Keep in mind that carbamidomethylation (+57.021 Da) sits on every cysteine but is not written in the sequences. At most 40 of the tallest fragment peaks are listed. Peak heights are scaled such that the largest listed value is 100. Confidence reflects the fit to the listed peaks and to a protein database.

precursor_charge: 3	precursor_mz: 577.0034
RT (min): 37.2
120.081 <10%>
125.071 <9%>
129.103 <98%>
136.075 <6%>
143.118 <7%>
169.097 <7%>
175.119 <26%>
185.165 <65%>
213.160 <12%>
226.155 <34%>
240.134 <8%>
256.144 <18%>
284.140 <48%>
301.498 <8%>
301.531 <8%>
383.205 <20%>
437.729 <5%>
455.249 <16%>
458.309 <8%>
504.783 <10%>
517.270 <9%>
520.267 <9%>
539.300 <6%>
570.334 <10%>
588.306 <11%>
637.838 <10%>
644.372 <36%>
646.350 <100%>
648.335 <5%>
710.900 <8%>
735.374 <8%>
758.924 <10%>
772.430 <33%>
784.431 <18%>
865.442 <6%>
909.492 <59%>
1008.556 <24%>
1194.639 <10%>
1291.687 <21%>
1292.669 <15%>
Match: IVPKPWVHQGELAVR
Confidence: near certain
Mods: none; Chemical formula: C81H129N23O19; Bond coverage: 9 of 14; Order not shown by the fragments: I1-V2, P3-K4, G10-E11, L12-V14
Annotation:
y(1) +R	175.119
y(4) +LAV	458.309
y(6) +GE	644.372
y(7) +Q	772.430
y(8) +H	909.492
y(8)++	455.249
y(9) +V	1008.556
y(9)++	504.783
y(10) +W	1194.639
y(11) +P	1291.687
y(11)++	646.350
y(13)++ +PK	758.924
b(2) +IV	213.160
y(11)-NH3++	637.838
a(2)	185.165
int PK	226.155
int PW-CO	256.144
int PW	284.140
int PWV	383.205
int PWVH	520.267

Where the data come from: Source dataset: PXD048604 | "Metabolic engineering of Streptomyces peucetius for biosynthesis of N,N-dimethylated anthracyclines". The sample was prepared from Streptomyces peucetius subsp. caesius. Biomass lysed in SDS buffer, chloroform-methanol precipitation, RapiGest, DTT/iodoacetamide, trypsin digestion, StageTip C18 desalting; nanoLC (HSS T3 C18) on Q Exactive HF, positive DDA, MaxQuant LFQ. The proteins were cleaved with trypsin. Spectra from Q Exactive HF, fragmentation method HCD.